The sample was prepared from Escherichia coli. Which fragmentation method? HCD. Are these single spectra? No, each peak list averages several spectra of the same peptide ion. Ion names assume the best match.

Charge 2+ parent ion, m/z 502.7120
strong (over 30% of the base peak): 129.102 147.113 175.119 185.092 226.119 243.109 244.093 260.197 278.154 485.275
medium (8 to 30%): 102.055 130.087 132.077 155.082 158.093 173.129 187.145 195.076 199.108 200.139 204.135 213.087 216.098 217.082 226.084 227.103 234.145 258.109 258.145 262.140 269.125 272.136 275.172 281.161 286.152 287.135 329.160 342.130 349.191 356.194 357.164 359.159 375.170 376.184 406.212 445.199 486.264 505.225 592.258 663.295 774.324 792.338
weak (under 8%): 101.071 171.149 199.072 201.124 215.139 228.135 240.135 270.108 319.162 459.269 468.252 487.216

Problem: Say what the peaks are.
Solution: 147.113 y1 | 262.140 y2 | 376.184 y3 | 505.225 y4 | 592.258 y5 | 663.295 y6 | 792.338 y7 | 445.199 y8^2+ | 213.087 b2 | 342.130 b3 | 129.102 y1-H2O | 130.087 y1-NH3 | 359.159 y3-NH3 | 487.216 y4-H2O | 774.324 y7-H2O | 195.076 b2-H2O | 185.092 a2 | 102.055 E immonium

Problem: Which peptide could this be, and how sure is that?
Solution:
1) DPEASENDK [0.99]

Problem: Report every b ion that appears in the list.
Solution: b2 and b3.

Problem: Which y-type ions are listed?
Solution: y1, y2, y3, y4, y5, y6, y7 and y8.

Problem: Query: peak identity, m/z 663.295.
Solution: That peak, m/z 663.295, is y6: the last 6 residues (ASENDK), charge 1+.

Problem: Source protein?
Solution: Fumarate hydratase class I, aerobic (fumA, P0AC33), residues 76 to 84 (not unique: other genes encoding it, 1).